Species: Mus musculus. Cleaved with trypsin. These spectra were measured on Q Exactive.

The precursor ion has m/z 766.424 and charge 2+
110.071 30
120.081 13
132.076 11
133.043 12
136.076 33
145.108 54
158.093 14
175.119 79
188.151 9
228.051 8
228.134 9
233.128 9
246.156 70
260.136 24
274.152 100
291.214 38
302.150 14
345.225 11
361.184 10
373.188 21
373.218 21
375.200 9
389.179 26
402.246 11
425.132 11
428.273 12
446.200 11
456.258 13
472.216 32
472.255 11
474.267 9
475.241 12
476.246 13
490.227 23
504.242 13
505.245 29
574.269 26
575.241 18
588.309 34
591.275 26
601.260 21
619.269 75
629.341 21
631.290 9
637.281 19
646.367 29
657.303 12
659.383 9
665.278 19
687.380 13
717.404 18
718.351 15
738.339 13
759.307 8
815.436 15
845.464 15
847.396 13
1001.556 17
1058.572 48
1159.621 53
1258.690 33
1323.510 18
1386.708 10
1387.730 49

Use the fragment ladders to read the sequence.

Precursor neutral mass is 1530.833 Da (m/z 766.424, charge state 2+).

y-ion series, C-terminus onward, starting at 19.018 (water plus a proton):
y1 175.119: +156.101 = R
y3 345.225: +170.106 = a mass that would fit A + V, or G + L/I
y4 402.246: +57.021 = G
y6 646.367: +244.121 = a mass that would fit F + P, or L/I + M
y7 717.404: +71.037 = A
y8 845.464: +128.060 = Q
y? 1001.556: +156.092 = a mass that would fit R, or G + V
y? 1058.572: +57.016 = G
y? 1159.621: +101.049 = T
y? 1258.690: +99.069 = V
Remainder from the last y ion to MH+: 273.15 = E with the terminal +144.10

b ladder, read from the N-terminal end, beginning with a proton (1.007):
b1 274.152: +273.145 = E with the terminal +144.10
b2 373.218: +99.066 = V
b3 474.267: +101.049 = T
b? 588.309: +114.042 = maybe N, or G + G
b? 687.380: +99.071 = V
b? 815.436: +128.056 = Q

Given the precursor mass, the b ion at 588.309 and the y ion at 1001.556 break bonds that are 57.02 apart: G

These steps get as far as [iTRAQ4plex]-EVTGGVQA[244.121]G[170.106]R, leaving the gaps open.

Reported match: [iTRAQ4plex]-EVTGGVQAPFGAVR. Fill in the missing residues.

244.121 Da is PF, whose residues add up to 244.121.
170.106 Da is AV, whose residues add up to 170.106.
The whole peptide comes to 1530.828 Da, against 1530.833 measured.

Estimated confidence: 99%
Fragment matches:
120.081	immonium F
145.108	intact tag
158.093	y1-NH3
175.119	y1
228.134	internal VQ
246.156	a1
274.152	b1
302.150	internal PFG
345.225	y3
373.188	internal APFG
373.218	b2
375.200	internal FGAV
402.246	y4
456.258	b3-H2O
472.255	internal PFGAV
474.267	b3
588.309	b5
629.341	y6-NH3
646.367	y6
659.383	a6
687.380	b6
717.404	y7
815.436	b7
845.464	y8
1001.556	y10
1058.572	y11
1159.621	y12
1258.690	y13